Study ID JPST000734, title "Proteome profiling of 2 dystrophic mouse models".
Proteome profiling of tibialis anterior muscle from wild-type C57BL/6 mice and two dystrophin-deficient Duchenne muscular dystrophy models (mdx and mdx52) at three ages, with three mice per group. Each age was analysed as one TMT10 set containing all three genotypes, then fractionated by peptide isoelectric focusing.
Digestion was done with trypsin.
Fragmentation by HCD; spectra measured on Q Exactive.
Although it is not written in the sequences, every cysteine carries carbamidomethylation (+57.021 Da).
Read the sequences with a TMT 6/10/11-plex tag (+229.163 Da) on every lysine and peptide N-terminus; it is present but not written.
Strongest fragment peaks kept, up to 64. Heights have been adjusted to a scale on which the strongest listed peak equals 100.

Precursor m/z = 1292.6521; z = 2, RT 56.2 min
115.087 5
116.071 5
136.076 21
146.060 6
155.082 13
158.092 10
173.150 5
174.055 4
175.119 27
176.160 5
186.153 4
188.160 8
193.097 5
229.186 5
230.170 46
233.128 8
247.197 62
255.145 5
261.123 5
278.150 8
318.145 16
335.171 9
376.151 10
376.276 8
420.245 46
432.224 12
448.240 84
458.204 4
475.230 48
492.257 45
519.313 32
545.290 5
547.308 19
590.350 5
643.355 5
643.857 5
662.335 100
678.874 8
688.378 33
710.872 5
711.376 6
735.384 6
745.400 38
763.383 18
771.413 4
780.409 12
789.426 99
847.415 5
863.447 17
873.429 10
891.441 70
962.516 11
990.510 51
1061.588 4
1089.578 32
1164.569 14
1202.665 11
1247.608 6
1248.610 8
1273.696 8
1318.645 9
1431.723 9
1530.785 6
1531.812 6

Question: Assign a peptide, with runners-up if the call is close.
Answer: W(diox)VDTQVVLAM(ox)PYDTPVPGYR, good

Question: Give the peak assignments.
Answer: 136.08 immonium Y, 155.08 int. PG, 158.09 y1-NH3, 175.12 y1, 230.17 cleaved tag, 233.13 int. PY-CO, 261.12 int. PY, 318.15 int. PGY, 376.15 int. PYD, 420.25 a1, 448.24 b1, 475.23 y4-NH3, 492.26 y4, 519.31 a2, 547.31 b2, 662.34 b3, 688.38 y6, 735.38 a4, 763.38 b4, 771.41 y7-H2O, 789.43 y7, 863.45 a5, 873.43 b5-H2O, 891.44 b5, 962.52 a6, 990.51 b6, 1061.59 a7, 1089.58 b7, 1164.57 y10, 1202.67 b8, 1247.61 y11-CH4SO, 1248.61 y11-CH4SO M+1, 1273.70 b9, 1318.65 y12-CH4SO, 1431.72 y13-CH4SO

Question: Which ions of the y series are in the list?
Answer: y1, y4, y6, y7 and y10.